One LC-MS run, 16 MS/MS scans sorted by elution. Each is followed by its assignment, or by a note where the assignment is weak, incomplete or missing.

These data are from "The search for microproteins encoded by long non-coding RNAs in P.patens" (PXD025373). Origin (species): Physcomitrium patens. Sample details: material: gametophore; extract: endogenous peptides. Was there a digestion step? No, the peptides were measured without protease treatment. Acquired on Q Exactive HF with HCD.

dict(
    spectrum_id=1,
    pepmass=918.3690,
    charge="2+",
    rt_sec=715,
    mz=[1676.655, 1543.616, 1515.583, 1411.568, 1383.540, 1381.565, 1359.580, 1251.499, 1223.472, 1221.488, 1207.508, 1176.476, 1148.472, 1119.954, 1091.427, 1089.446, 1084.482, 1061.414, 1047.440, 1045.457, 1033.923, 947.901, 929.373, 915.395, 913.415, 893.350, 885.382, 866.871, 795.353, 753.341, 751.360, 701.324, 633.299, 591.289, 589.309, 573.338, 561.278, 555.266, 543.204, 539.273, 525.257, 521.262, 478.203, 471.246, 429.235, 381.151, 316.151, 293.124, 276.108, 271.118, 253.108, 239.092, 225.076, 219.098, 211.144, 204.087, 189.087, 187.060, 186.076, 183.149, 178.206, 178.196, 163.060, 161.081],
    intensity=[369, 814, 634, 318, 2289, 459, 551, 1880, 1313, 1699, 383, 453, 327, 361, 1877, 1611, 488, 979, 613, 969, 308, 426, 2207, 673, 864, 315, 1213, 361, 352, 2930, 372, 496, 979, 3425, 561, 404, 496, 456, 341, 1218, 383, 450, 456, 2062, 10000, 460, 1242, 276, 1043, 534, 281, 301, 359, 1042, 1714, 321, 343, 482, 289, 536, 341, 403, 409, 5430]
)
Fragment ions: no ion series assigned
Best hit: unassigned

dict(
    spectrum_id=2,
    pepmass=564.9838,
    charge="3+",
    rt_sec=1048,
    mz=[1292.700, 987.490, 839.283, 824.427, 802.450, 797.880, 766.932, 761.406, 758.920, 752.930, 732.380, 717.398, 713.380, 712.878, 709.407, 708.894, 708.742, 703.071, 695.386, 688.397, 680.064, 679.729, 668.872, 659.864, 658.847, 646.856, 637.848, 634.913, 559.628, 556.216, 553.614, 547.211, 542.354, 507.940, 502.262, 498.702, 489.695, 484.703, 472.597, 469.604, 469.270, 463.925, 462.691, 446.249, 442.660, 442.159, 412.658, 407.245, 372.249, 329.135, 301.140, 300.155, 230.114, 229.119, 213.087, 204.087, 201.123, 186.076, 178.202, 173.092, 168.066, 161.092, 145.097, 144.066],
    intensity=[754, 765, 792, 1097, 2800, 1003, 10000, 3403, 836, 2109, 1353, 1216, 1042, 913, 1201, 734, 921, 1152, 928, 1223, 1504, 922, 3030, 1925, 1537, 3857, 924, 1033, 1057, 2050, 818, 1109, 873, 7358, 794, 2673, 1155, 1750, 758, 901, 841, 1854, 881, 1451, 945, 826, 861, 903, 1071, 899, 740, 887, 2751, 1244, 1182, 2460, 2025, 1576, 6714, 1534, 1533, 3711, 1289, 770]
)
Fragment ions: 766.932 b14^2 | 161.092 y2 | 668.872 b12^2 | 802.450 b15^2 | 201.123 a2 | 659.864 b12-H2O^2 | 229.119 b2 | 688.397 y13-H2O^2 | 717.398 b13^2 | 300.155 b3
Best hit: VEAIKNHSIRSTPVAA
Posterior probability: 90%
Lower-ranked matches: n/a
Modified residues: none | Elemental formula: C73H125N23O23 | Calculated mass: 1691.9319 Da | Bonds covered: 6 of 15

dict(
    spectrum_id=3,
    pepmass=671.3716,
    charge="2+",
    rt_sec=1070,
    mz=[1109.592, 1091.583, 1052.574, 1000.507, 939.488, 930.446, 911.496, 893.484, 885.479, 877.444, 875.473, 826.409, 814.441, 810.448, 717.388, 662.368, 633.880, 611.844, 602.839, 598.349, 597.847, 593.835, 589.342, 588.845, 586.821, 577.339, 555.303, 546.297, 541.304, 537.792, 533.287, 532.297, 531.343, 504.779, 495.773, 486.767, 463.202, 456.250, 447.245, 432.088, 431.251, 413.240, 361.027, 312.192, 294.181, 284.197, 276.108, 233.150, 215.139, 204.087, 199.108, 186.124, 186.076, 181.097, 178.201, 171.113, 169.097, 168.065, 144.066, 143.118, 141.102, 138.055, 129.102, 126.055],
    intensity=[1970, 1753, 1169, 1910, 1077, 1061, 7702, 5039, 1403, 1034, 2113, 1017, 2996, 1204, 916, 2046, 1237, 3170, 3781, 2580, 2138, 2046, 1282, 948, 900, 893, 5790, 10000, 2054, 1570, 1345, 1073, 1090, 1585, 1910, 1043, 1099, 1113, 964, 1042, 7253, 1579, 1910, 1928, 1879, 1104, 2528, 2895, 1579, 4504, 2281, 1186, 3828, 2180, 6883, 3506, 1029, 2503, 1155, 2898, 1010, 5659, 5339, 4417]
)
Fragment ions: 546.297 b11-H2O^2 | 911.496 b9 | 431.251 y4 | 555.303 b11^2 | 893.484 b9-H2O | 602.839 b12-H2O^2 | 171.113 b2 | 611.844 b12^2 | 143.118 a2 | 233.150 y2 | 199.108 TP internal | 181.097 TP-H2O internal | 662.368 precursor-H2O^2 | 1109.592 b11 | 312.192 PTL internal | 495.773 b10-H2O^2 | 294.181 PTL-H2O internal | 1091.583 b11-H2O | 504.779 b10^2 | 215.139 y2-H2O | 413.240 y4-H2O | 810.448 b8 | 456.250 b9^2 | 284.197 b3 | 531.343 b5-H2O | 532.297 y5 | 930.446 y9 | 447.245 b9-H2O^2
Best hit: AVLKHSSSTPTLT
Posterior probability: 99%
Lower-ranked matches: n/a
Modified residues: none | Elemental formula: C58H100N16O20 | Calculated mass: 1340.7300 Da | Bonds covered: 8 of 12

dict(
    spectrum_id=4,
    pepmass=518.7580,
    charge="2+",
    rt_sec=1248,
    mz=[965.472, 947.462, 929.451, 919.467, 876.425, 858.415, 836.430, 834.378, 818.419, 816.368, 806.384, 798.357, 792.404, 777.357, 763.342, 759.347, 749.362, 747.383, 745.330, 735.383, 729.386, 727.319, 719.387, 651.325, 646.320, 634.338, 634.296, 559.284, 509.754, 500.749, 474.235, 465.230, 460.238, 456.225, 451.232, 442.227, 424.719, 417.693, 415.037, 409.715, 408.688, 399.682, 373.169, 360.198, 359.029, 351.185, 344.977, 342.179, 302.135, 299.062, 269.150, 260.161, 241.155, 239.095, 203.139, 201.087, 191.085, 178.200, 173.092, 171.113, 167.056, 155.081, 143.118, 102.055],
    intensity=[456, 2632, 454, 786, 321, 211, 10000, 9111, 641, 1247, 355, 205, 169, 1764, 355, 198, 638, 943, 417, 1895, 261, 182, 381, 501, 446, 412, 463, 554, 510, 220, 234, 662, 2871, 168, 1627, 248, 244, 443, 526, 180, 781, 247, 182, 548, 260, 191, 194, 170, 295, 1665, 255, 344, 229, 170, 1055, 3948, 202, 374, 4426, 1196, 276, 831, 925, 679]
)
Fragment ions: 836.430 y8 | 834.378 b8 | 173.092 a2 | 201.087 b2 | 947.462 b9 | 735.383 y7 | 777.357 b7 | 816.368 b8-H2O | 171.113 GL internal | 203.139 y2 | 143.118 GL-CO internal | 919.467 a9 | 408.688 b8-H2O^2 | 102.055 imm. E | 465.230 b9-H2O^2 | 818.419 y8-H2O | 749.362 a7 | 559.284 b5 | 509.754 precursor-H2O^2 | 965.472 y9 | 929.451 b9-H2O | 646.320 b6 | 417.693 b8^2 | 634.338 y6 | 806.384 a8 | 260.161 y3 | 302.135 b3 | 474.235 b9^2 | 759.347 b7-H2O | 409.715 y8-H2O^2
Best hit: AETTRSMGLA
Posterior probability: 99%
Lower-ranked matches: n/a
Modified residues: none | Elemental formula: C41H73N13O16S | Calculated mass: 1035.5019 Da | Bonds covered: 9 of 9

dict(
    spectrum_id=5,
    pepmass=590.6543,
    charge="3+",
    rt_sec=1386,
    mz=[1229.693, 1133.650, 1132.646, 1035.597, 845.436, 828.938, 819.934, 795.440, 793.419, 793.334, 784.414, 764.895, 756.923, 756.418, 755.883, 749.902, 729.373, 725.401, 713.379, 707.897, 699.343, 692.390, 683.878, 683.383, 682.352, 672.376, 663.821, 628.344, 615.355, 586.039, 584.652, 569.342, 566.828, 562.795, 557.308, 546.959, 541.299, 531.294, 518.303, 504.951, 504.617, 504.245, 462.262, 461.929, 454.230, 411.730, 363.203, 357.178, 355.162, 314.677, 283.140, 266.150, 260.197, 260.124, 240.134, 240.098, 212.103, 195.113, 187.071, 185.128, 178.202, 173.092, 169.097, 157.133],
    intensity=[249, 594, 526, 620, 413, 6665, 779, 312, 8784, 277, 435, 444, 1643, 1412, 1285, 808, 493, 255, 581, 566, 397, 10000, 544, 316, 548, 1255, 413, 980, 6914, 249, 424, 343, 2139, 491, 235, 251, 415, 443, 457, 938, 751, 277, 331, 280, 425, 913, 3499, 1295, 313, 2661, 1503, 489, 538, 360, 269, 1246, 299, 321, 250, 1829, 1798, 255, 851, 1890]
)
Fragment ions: 793.419 y15^2 | 615.355 y5-H2O | 828.938 y16^2 | 157.133 a2 | 185.128 b2 | 672.376 y12^2 | 819.934 y16-H2O^2 | 1035.597 y8 | 729.373 y13^2 | 518.303 y8^2 | 764.895 y14^2 | 784.414 y15-H2O^2 | 584.652 precursor-H2O^3
Best hit: IAGANGHGGVFRELLMK
Posterior probability: 85%
Lower-ranked matches: something else 15%
Modified residues: none | Elemental formula: C78H128N24O21S | Calculated mass: 1768.9407 Da | Bonds covered: 6 of 16

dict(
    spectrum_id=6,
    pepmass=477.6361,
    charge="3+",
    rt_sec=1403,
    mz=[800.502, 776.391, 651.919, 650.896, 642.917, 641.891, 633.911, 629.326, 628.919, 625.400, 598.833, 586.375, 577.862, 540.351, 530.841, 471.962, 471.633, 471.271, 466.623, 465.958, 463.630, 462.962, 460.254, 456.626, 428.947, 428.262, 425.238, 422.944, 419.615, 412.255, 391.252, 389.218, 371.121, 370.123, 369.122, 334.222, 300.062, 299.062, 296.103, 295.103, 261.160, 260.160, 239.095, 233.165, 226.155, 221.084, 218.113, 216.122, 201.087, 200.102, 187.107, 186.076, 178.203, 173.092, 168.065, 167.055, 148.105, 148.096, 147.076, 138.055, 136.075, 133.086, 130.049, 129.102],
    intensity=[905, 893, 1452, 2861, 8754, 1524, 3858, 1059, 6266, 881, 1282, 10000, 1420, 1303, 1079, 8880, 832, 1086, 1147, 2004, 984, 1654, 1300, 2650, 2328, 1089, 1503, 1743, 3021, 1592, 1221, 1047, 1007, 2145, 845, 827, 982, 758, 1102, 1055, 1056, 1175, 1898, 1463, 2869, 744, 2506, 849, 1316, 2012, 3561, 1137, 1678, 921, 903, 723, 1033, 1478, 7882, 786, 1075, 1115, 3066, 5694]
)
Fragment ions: 586.375 b10^2 | 471.962 precursor-NH3^3 | 642.917 b11^2 | 147.076 y1 | 633.911 b11-H2O^2 | 130.049 y1-NH3 | 650.896 y11-NH3^2 | 577.862 b10-NH3^2 | 260.160 y2 | 471.633 precursor-H2O^3 | 334.222 b6^2
Best hit: LGARLRTKFKIQ
Posterior probability: 60%
Lower-ranked matches: something else 40%

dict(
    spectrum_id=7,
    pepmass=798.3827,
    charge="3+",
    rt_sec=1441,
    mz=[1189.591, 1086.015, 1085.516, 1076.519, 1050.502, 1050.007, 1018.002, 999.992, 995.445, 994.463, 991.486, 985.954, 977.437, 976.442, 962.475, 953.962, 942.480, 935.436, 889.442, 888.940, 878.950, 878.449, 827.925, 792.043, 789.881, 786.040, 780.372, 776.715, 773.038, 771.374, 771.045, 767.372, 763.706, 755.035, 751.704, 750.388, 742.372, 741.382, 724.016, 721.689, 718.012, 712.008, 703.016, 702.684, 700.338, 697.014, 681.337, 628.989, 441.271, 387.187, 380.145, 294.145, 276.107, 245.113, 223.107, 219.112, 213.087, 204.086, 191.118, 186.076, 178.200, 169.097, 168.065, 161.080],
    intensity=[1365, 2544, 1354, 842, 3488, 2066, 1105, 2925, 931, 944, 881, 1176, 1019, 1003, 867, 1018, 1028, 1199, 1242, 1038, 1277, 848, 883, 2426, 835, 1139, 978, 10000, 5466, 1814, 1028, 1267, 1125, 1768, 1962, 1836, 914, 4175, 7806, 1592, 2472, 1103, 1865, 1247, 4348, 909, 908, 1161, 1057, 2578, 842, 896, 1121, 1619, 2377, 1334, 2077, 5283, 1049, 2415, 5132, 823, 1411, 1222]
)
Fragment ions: no ion series assigned
Best hit: unassigned

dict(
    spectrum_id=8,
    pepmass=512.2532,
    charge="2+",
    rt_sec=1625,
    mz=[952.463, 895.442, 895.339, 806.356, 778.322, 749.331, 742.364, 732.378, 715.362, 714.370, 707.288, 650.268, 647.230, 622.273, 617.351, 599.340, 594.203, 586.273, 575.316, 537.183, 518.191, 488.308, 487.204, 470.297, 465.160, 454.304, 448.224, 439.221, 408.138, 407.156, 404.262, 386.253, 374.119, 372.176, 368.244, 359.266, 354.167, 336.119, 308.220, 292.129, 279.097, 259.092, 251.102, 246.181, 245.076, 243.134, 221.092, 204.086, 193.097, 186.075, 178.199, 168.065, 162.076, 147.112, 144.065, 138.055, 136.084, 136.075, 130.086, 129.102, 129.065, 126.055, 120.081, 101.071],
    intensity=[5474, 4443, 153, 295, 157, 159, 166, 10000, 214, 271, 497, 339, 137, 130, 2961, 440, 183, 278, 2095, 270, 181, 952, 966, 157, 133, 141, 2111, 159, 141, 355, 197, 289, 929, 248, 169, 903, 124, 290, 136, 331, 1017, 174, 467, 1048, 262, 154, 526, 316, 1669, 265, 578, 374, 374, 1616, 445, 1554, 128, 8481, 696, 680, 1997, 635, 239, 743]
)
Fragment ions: 732.378 y6 | 136.075 imm. Y | 952.463 y8 | 895.442 y7 | 617.351 y5 | 448.224 y7^2 | 129.065 b2 | 193.097 GY-CO internal | 147.112 y1 | 246.181 y2 | 279.097 YD internal | 487.204 DEEL internal | 488.308 y4 | 374.119 DEE internal | 359.266 y3 | 101.071 a2 | 130.086 y1-NH3 | 129.102 y1-H2O | 221.092 GY internal | 251.102 YD-CO internal | 599.340 y5-H2O | 407.156 b4 | 292.129 b3 | 336.119 GYD internal | 714.370 y6-H2O | 537.183 YDEE internal | 245.076 DE internal | 372.176 EEL internal | 518.191 b5-H2O | 259.092 EE internal | 439.221 y7-H2O^2 | 778.322 b7 | 470.297 y4-H2O | 243.134 EL internal | 408.138 YDE internal | 647.230 b6-H2O | 465.160 GYDE internal | 354.167 EEL-H2O internal
Best hit: AGYDEELVK
Posterior probability: 99%
Lower-ranked matches: n/a
Modified residues: none | Elemental formula: C45H70N10O17 | Calculated mass: 1022.4920 Da | Bonds covered: 8 of 8

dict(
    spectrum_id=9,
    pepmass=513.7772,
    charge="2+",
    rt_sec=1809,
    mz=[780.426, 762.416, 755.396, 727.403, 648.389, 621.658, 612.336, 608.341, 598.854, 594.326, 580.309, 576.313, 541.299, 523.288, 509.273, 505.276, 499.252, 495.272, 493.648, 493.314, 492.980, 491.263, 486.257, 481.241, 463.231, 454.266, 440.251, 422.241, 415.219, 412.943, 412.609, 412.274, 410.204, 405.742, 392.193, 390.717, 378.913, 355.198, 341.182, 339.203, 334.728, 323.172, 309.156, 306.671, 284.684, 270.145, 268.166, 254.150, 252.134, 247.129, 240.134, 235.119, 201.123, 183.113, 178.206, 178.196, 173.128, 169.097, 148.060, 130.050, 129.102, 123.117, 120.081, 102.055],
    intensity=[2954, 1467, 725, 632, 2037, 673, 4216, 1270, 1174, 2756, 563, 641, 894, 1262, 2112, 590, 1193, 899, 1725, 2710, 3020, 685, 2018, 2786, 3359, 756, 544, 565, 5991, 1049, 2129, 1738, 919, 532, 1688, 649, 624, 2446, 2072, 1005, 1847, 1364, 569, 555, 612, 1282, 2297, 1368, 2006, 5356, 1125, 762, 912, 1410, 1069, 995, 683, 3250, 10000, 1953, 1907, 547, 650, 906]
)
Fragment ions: 148.060 y1 | 415.219 y4 | 247.129 y2 | 612.336 b7 | 169.097 AP internal | 780.426 b9 | 594.326 b7-H2O | 268.166 PAV internal | 509.273 PATAPA internal | 341.182 APAT internal | 486.257 y5 | 252.134 PAT-H2O internal | 130.050 y1-H2O | 762.416 b9-H2O | 183.113 b2-H2O | 254.150 b3-H2O | 270.145 PAT internal | 523.288 b6-H2O | 240.134 APA internal | 339.203 APAV internal | 201.123 b2 | 102.055 imm. E | 541.299 b6 | 755.396 y8 | 173.128 a2 | 422.241 b5-H2O | 440.251 b5
Best hit: ISAPATAPAVE
Posterior probability: 99%
Lower-ranked matches: n/a
Modified residues: none | Elemental formula: C45H75N11O16 | Calculated mass: 1025.5393 Da | Bonds covered: 7 of 10

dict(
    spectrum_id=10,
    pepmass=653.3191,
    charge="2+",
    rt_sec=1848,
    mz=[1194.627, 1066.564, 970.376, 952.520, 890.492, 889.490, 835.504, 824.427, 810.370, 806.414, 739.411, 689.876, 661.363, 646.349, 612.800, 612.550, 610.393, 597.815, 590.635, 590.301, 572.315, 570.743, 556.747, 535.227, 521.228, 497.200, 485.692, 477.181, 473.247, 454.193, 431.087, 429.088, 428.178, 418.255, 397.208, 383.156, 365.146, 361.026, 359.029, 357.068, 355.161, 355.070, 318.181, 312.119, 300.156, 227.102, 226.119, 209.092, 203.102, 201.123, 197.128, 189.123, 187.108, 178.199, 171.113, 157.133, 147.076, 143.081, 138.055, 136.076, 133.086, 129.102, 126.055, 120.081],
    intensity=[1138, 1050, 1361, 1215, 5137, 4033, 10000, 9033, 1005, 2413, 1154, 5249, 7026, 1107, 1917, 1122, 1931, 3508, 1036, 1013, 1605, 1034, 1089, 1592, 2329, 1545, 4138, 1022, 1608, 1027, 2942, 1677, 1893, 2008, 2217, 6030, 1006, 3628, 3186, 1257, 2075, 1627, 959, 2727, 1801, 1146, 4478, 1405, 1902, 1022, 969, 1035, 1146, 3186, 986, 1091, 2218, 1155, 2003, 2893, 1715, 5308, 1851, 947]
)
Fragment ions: no ion series assigned
Best hit: unknown

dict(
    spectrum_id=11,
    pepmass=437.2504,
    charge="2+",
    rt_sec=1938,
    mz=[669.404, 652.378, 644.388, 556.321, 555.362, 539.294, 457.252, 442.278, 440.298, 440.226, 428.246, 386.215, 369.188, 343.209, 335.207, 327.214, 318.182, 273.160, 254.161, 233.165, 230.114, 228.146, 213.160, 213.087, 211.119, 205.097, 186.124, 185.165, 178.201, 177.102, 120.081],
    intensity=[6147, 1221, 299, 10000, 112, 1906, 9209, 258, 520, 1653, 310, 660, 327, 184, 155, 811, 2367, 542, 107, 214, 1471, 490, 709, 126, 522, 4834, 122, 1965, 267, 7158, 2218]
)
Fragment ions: 556.321 y5 | 457.252 y4 | 177.102 a2 | 669.404 y6 | 205.097 b2 | 318.182 b3 | 120.081 imm. F | 185.165 LV-CO internal | 539.294 y5-NH3 | 440.226 y4-NH3 | 230.114 y2 | 652.378 y6-NH3 | 327.214 VAR internal | 213.160 LV internal | 386.215 y3 | 440.298 LVAR internal | 228.146 AR internal | 369.188 y3-NH3 | 428.246 precursor-H2O^2 | 644.388 b6 | 335.207 y6^2 | 213.087 y2-NH3 | 254.161 RP internal
Best hit: GFLVARPN
Posterior probability: 95%
Lower-ranked matches: n/a
Modified residues: none | Elemental formula: C40H64N12O10 | Calculated mass: 872.4868 Da | Bonds covered: 5 of 7

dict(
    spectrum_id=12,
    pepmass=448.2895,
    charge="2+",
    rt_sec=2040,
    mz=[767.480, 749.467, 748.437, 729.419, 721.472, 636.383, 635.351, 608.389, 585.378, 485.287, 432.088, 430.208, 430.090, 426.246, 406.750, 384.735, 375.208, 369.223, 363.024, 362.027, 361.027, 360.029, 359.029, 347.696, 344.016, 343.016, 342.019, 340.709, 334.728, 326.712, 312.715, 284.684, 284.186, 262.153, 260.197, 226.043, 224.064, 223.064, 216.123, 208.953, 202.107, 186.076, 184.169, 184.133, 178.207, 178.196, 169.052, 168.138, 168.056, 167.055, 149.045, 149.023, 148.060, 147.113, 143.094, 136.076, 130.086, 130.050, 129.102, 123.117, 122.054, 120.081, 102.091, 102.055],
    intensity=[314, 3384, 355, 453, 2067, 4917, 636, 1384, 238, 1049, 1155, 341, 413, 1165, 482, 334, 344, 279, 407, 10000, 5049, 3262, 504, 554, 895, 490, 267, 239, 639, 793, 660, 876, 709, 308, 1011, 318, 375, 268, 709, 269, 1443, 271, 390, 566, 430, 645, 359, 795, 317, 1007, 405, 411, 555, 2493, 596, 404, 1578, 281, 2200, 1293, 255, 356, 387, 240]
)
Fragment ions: 636.383 b6 | 749.467 b7 | 147.113 y1 | 129.102 y1-H2O | 721.472 a7 | 130.086 y1-NH3 | 608.389 a6 | 426.246 b4 | 260.197 y2 | 262.153 b5^2 | 369.223 b3
Best hit: [Acetyl]-AVRGPLLK
Posterior probability: 90%
Lower-ranked matches: n/a
Modified residues: acetylation on the N-terminus | Elemental formula: C41H74N12O10 | Calculated mass: 894.5651 Da | Bonds covered: 5 of 7

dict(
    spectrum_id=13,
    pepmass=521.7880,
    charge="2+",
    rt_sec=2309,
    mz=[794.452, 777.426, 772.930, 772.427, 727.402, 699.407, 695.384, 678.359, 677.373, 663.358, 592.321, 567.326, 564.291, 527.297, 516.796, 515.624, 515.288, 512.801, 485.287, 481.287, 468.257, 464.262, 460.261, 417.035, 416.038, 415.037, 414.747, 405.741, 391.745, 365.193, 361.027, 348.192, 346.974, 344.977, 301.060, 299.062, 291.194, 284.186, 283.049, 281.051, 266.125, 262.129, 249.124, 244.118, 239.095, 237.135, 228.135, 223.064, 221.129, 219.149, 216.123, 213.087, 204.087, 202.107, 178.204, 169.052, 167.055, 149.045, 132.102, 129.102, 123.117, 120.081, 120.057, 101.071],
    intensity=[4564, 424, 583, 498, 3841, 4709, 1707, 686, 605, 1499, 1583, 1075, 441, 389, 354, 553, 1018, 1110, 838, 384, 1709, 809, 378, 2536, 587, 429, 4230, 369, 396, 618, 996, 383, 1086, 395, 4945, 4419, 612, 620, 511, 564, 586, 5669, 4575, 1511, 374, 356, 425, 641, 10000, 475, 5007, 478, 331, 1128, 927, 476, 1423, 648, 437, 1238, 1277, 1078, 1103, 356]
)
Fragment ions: 221.129 a2 | 249.124 b2 | 794.452 y7 | 468.257 y4 | 695.384 y6 | 120.081 imm. F | 567.326 y5 | 464.262 VQVH internal | 678.359 y6-NH3 | 365.193 QVH internal | 132.102 y1 | 777.426 y7-NH3 | 348.192 b3 | 101.071 imm. Q
Best hit: TFVQVHQAL
Posterior probability: 95%
Lower-ranked matches: n/a
Modified residues: none | Elemental formula: C48H75N13O13 | Calculated mass: 1041.5607 Da | Bonds covered: 5 of 8

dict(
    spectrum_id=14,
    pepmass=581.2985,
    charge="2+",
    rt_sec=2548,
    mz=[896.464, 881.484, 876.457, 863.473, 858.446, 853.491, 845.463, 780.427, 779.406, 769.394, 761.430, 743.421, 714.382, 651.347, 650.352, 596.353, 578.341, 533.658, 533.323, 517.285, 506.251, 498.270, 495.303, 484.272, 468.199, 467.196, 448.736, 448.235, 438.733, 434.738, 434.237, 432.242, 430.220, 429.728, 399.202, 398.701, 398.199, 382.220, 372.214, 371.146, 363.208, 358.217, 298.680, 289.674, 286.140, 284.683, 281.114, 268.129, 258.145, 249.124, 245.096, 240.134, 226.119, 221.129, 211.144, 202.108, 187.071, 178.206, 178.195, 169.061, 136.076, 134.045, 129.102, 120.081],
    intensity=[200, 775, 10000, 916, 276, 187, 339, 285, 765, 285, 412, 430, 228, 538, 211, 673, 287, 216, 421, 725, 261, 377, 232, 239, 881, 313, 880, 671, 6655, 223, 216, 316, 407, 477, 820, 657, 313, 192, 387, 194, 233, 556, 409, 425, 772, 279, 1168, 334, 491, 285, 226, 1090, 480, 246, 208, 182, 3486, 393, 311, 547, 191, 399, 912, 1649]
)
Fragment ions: 876.457 y7 | 438.733 y7^2 | 187.071 b2 | 120.081 imm. F | 281.114 y2 | 863.473 b8-H2O | 881.484 b8 | 286.140 b3 | 779.406 y6 | 596.353 PQRLT internal | 169.061 b2-H2O | 651.347 y5 | 258.145 a3 | 226.119 PQ internal | 429.728 y7-H2O^2 | 743.421 PQRLTF internal | 430.220 y7-NH3^2 | 134.045 y1 | 268.129 b3-H2O | 432.242 b8-H2O^2 | 249.124 TF internal | 858.446 y7-H2O | 221.129 TF-CO internal | 495.303 PQRL internal | 382.220 PQR internal | 853.491 a8
Best hit: EGVPQRLTFD
Posterior probability: 98%
Lower-ranked matches: n/a
Modified residues: none | Elemental formula: C51H80N14O17 | Calculated mass: 1160.5826 Da | Bonds covered: 6 of 9

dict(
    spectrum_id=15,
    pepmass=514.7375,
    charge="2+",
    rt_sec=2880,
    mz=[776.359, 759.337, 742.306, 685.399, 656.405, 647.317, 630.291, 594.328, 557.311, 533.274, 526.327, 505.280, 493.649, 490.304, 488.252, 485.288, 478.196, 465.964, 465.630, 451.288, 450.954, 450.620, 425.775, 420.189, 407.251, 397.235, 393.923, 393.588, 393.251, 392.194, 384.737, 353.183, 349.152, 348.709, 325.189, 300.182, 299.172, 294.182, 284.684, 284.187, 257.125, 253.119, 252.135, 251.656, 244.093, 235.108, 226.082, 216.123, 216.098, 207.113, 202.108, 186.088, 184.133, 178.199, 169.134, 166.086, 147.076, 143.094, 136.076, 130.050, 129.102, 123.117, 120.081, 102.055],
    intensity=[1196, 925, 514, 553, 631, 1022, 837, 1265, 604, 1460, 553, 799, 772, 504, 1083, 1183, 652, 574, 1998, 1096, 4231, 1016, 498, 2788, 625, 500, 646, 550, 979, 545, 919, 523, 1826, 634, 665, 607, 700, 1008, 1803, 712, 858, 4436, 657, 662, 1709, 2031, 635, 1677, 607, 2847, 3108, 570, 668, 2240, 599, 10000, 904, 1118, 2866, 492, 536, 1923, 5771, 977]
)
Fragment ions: 166.086 y1 | 120.081 imm. F | 253.119 y2 | 136.076 imm. Y | 207.113 a2 | 420.189 b4 | 235.108 b2 | 349.152 b3 | 244.093 NE internal | 533.274 b5 | 776.359 b7 | 647.317 b6 | 102.055 imm. E | 759.337 b7-NH3 | 257.125 ANA internal | 630.291 b6-NH3 | 505.280 a5 | 299.172 NAL internal | 478.196 y4-H2O | 226.082 NE-H2O internal | 216.098 NE-CO internal | 186.088 AN internal | 392.194 a4
Best hit: YANALNESF
Posterior probability: 98%
Lower-ranked matches: n/a
Modified residues: none | Elemental formula: C46H65N11O16 | Calculated mass: 1027.4611 Da | Bonds covered: 7 of 8

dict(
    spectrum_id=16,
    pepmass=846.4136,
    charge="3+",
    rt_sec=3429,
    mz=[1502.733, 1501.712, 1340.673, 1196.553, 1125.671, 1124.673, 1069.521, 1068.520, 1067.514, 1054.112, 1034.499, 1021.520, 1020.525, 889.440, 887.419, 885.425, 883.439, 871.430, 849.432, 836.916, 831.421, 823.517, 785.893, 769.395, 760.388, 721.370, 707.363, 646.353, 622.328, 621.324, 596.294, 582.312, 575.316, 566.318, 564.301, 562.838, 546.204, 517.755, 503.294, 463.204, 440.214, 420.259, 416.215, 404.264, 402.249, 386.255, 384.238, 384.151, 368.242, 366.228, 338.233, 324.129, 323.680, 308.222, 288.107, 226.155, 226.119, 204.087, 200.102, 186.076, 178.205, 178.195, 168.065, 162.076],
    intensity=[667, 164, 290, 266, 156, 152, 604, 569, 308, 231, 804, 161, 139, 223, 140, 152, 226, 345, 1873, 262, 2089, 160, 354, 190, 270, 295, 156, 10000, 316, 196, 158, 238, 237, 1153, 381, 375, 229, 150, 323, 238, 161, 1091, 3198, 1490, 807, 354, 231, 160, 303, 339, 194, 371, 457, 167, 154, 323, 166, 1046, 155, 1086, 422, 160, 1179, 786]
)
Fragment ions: no ion series assigned
Best hit: unassigned